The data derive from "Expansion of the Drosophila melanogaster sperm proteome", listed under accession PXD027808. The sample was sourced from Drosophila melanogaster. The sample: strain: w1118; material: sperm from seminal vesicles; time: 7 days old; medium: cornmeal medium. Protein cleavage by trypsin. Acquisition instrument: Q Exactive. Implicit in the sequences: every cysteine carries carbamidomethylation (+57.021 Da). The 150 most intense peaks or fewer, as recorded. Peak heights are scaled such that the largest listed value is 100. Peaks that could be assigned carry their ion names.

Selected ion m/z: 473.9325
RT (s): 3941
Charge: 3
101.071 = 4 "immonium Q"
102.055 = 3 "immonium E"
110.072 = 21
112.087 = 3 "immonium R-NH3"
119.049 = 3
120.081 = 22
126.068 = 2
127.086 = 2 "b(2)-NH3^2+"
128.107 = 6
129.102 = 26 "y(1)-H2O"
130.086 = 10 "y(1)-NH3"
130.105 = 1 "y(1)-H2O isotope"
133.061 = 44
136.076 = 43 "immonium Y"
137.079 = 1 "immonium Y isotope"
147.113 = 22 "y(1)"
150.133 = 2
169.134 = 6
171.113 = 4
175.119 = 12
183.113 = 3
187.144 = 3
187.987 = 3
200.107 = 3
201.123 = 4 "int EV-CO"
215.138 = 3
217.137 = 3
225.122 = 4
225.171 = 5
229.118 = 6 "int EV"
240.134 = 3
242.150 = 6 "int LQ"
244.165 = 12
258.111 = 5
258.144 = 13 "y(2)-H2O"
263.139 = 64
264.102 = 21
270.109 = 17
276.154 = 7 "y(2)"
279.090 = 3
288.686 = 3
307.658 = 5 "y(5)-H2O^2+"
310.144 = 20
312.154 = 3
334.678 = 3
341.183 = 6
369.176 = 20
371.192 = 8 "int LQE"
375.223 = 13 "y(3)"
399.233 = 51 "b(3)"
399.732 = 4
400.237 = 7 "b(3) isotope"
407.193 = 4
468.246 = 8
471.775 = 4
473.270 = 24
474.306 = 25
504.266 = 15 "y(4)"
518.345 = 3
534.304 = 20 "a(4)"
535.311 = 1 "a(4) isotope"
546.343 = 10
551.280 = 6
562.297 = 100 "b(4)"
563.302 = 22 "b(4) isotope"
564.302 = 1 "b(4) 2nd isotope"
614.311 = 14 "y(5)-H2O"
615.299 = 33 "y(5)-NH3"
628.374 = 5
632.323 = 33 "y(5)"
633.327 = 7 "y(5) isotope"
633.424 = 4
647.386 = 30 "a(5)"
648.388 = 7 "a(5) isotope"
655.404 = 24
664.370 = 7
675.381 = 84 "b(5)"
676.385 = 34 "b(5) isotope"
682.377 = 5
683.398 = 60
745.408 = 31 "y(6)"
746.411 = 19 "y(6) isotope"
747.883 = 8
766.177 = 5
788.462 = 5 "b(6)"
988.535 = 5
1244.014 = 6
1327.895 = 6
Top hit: RIEYLLQEVEK
Confidence: 0.99
Modified residues: none
Chemical formula: C64H106N16O20
Calculated monoisotopic mass: 1418.7769 Da
Matched intensity: 56%
Bonds covered: 8 of 10
Organism: Drosophila melanogaster